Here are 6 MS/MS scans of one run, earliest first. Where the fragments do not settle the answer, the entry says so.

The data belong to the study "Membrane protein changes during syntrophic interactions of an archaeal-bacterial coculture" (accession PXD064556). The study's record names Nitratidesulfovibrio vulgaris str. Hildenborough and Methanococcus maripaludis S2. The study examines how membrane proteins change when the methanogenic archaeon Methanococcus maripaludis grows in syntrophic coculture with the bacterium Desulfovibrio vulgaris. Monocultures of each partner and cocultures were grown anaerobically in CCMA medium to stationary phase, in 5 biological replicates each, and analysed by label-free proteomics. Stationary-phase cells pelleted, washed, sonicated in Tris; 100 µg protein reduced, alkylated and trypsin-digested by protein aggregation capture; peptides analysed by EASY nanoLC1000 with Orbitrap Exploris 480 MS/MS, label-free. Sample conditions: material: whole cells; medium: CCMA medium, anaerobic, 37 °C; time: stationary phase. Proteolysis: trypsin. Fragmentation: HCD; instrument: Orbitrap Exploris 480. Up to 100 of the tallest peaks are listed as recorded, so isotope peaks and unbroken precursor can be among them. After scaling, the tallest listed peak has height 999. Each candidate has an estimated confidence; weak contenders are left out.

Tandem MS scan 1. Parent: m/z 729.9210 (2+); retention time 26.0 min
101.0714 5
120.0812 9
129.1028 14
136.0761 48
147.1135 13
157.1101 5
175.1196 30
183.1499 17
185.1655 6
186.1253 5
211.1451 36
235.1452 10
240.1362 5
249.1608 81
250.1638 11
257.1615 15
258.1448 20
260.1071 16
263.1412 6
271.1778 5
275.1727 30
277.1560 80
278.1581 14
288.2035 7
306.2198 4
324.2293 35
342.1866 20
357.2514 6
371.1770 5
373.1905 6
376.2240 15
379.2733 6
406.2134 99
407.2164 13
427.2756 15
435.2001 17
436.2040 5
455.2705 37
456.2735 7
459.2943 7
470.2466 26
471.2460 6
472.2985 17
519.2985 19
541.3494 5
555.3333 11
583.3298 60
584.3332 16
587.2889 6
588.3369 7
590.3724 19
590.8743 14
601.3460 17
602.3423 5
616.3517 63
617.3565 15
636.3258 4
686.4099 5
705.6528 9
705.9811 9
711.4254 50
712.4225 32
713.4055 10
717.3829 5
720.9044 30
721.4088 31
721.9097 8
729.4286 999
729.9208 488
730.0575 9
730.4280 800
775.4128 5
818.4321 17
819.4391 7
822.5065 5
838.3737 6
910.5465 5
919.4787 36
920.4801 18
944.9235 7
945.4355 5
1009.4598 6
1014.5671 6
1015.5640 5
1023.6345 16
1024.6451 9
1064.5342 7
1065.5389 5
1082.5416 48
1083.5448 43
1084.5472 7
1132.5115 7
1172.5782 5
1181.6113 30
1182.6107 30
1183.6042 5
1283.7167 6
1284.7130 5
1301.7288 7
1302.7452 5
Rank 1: RYDIVQGPQLLR via the M+1 peak (confidence 0.90)
PTMs: none; Molecular formula: C65H108N20O18; Bond coverage: 6 of 11; From protein: Threonine--tRNA ligase (thrS, Q728R5)
Labelled peaks: 101.0714 [immonium Q], 136.0761 [immonium Y], 157.1101 [y1-H2O], 175.1196 [y1], 271.1778 [y2-NH3], 288.2035 [y2], 435.2001 [b3], 436.2040 [b3 iso1], 720.9044 [prec-NH3²⁺], 721.4088 [prec-NH3²⁺ iso1], 721.9097 [prec-NH3²⁺ iso2], 775.4128 [b6], 910.5465 [y8], 1023.6345 [y9], 1024.6451 [y9 iso1], 1283.7167 [b11], 1284.7130 [b11 iso1], 1301.7288 [y11]

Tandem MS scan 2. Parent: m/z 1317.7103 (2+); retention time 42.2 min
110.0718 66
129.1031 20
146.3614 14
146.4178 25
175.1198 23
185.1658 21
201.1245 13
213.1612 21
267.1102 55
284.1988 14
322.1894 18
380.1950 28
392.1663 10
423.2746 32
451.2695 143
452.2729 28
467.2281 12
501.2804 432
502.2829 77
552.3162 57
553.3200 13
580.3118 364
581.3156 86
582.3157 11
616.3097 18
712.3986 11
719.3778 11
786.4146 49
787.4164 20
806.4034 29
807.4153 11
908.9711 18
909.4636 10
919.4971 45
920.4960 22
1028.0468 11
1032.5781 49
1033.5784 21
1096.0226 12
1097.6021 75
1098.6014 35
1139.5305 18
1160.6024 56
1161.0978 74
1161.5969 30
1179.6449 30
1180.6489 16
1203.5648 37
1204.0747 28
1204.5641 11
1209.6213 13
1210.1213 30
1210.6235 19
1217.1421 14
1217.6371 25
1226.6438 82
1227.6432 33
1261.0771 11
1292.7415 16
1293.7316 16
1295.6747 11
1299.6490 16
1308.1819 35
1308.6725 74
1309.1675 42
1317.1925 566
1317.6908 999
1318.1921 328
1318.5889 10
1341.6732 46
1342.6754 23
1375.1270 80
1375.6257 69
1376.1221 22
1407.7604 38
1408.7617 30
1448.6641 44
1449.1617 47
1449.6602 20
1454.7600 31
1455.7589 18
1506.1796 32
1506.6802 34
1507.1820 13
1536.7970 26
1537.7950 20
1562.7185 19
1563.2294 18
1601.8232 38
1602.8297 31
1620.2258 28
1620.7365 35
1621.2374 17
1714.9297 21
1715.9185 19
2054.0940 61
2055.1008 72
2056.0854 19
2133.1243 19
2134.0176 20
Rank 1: SLIHEPEILFLDEPTIGLDPQTR via the M+1 peak (confidence 0.99)
PTMs: none; Molecular formula: C119H189N29O38; Bond coverage: 15 of 22; From protein: ABC transporter ATP binding protein family member (MMP0167, Q6M0V1)
Labelled peaks: 110.0718 [immonium H], 175.1198 [y1], 201.1245 [b2], 267.1102 [int HE], 284.1988 [int IGL], 380.1950 [int IHE], 423.2746 [a4], 451.2695 [b4], 452.2729 [b4 iso1], 501.2804 [y4], 502.2829 [y4 iso1], 552.3162 [a5], 553.3200 [a5 iso1], 580.3118 [b5], 581.3156 [b5 iso1], 582.3157 [b5 iso2], 616.3097 [y5], 786.4146 [y7], 787.4164 [y7 iso1], 806.4034 [b7], 919.4971 [b8], 920.4960 [b8 iso1], 1032.5781 [b9], 1033.5784 [b9 iso1], 1097.6021 [y10], 1098.6014 [y10 iso1], 1160.6024 [y20²⁺], 1161.0978 [y20²⁺ iso1], 1161.5969 [y20²⁺ iso2], 1179.6449 [b10], 1180.6489 [b10 iso1], 1209.6213 [y11-NH3], 1210.6235 [y11-NH3 iso1], 1217.1421 [y21²⁺], 1217.6371 [y21²⁺ iso1], 1226.6438 [y11], 1227.6432 [y11 iso1], 1292.7415 [b11], 1341.6732 [y12], 1342.6754 [y12 iso1], 1407.7604 [b12], 1408.7617 [b12 iso1], 1454.7600 [y13], 1455.7589 [y13 iso1], 1536.7970 [b13], 1537.7950 [b13 iso1], 1601.8232 [y14], 1602.8297 [y14 iso1], 2054.0940 [y18], 2055.1008 [y18 iso1], 2133.1243 [b19]

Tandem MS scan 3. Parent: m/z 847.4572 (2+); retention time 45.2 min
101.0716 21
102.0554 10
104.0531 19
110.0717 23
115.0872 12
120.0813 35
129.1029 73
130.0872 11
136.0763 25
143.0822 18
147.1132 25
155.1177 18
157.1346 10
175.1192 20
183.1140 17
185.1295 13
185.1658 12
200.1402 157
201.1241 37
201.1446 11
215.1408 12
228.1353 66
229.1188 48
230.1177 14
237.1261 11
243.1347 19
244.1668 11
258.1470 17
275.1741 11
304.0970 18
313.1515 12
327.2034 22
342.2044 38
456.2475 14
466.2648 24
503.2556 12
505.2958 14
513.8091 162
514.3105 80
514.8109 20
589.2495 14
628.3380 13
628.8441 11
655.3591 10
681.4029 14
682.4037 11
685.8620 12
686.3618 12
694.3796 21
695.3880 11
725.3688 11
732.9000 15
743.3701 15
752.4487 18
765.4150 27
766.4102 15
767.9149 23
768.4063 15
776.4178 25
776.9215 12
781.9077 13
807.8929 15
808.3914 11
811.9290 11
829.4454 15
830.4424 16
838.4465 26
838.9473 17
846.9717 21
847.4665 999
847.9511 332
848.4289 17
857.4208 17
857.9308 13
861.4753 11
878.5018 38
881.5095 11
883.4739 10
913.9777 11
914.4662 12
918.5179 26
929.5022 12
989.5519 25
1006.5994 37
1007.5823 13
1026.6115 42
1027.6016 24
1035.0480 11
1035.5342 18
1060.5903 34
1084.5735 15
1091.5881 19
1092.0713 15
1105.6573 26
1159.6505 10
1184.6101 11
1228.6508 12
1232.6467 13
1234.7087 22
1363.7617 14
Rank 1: no peptide assigned

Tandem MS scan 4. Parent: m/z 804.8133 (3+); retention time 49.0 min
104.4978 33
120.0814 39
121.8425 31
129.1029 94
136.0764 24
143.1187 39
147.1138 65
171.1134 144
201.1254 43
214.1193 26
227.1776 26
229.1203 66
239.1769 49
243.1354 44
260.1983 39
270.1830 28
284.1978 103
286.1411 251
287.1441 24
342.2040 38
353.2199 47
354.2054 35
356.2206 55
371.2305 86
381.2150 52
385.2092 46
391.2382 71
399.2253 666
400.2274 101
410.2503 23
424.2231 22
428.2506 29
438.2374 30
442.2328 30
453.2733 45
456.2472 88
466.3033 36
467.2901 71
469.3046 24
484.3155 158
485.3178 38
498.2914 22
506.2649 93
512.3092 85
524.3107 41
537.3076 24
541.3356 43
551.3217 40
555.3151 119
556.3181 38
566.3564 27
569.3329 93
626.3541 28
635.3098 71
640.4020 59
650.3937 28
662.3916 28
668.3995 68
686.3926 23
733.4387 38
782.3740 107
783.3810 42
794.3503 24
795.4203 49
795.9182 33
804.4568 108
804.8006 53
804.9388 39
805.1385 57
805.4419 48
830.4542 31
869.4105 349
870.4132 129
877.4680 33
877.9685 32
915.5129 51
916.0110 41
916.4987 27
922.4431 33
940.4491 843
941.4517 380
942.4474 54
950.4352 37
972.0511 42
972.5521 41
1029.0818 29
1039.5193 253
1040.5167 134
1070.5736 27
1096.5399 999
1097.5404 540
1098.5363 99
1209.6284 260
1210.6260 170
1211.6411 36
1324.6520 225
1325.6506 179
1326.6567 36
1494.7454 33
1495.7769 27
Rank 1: ELLIIGLKGVAAYAEHAAVLGFR via the M+1 peak (confidence 0.55)
Labelled peaks: 120.0814 [immonium F], 136.0764 [immonium Y], 243.1354 [b2], 356.2206 [b3], 469.3046 [b4], 733.4387 [y7], 830.4542 [y16²⁺], 915.5129 [y18²⁺], 916.0110 [y18²⁺ iso1], 972.0511 [y19²⁺], 972.5521 [y19²⁺ iso1], 1070.5736 [y10]

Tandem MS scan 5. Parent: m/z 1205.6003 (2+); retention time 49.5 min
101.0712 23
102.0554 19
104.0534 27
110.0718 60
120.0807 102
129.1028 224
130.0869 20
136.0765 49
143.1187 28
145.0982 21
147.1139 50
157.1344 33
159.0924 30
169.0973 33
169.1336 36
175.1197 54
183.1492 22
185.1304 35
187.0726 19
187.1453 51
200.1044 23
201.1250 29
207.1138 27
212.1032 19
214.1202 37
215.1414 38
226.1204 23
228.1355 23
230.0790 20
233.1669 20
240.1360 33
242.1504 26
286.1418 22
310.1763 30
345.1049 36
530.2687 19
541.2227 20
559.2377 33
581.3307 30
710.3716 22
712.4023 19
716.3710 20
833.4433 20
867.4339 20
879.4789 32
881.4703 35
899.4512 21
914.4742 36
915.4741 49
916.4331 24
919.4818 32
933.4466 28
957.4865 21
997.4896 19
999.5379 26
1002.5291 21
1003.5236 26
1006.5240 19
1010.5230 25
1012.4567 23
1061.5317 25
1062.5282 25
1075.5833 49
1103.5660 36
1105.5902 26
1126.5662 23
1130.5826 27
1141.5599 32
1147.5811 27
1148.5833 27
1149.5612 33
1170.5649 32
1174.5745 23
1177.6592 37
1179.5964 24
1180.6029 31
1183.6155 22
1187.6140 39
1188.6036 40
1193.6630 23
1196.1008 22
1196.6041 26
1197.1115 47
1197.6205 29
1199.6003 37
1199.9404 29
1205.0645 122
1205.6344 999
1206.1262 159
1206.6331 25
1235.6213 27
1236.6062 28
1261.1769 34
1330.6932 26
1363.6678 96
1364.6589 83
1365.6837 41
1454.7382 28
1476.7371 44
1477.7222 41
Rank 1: TIDNDINFISQSFGFETAVYK via the M+1 peak (confidence 0.98)
PTMs: none; Molecular formula: C110H161N25O36; Bond coverage: 11 of 20; From protein: ATP-dependent 6-phosphofructokinase (pfkA, Q72AD6)
Labelled peaks: 101.0712 [immonium Q], 102.0554 [immonium E], 120.0807 [immonium F], 129.1028 [y1-H2O], 130.0869 [y1-NH3], 136.0765 [immonium Y], 147.1139 [y1], 187.1453 [a2], 215.1414 [b2], 310.1763 [y2], 345.1049 [int DND], 541.2227 [b5-H2O], 559.2377 [b5], 581.3307 [y5], 710.3716 [y6], 914.4742 [y8], 915.4741 [y8 iso1], 933.4466 [b8], 1061.5317 [y9], 1062.5282 [y9 iso1], 1148.5833 [y10], 1196.1008 [prec-H2O²⁺], 1196.6041 [prec-H2O²⁺ iso1], 1197.1115 [prec-H2O²⁺ iso2], 1197.6205 [prec-H2O²⁺ iso3], 1363.6678 [y12], 1476.7371 [y13], 1477.7222 [b13-H2O]

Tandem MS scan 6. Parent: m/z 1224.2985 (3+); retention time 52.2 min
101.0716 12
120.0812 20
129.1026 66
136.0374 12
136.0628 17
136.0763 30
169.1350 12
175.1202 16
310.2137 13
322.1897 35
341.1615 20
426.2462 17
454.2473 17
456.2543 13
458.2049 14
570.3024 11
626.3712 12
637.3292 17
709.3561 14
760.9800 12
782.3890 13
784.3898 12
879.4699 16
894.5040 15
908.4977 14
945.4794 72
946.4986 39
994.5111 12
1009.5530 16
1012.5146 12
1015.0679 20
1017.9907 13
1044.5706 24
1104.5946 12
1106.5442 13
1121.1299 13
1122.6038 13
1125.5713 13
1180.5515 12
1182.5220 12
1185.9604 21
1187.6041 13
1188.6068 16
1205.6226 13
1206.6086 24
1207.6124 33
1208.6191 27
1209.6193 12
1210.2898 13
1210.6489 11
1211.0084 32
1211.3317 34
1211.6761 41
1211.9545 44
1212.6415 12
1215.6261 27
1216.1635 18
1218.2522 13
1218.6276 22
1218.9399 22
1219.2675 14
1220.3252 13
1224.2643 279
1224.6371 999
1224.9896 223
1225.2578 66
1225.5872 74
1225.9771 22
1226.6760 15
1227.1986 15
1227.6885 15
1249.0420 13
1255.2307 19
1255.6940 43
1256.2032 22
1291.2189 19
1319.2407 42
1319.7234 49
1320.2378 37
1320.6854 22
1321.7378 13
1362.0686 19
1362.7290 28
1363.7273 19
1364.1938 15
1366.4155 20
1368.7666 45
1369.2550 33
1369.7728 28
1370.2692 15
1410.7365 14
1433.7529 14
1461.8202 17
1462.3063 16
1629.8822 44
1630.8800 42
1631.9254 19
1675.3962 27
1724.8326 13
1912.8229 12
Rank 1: DRADFNMAFNGLASTLGMKPVLLYVPIGGPSDFR via the M+1 peak (confidence 0.75); alternatively DRADFNMAFN[+0.9840]GLASTLGMKPVLLYVPIGGPSDFR (confidence 0.10)
From protein: Elongation factor G (DVU_0881, Q72DP8)
Labelled peaks, taking the likeliest candidate: 120.0812 [immonium F], 136.0763 [immonium Y], 175.1202 [y1], 322.1897 [y2], 458.2049 [b4], 945.4794 [y9], 1182.5220 [b10], 1207.6124 [y11], 1208.6191 [y11 iso1], 1209.6193 [y11 iso2], 1216.1635 [y23²⁺], 1320.6854 [y12], 1410.7365 [y27²⁺], 1433.7529 [y13], 1629.8822 [y15], 1630.8800 [y15 iso1], 1724.8326 [b16]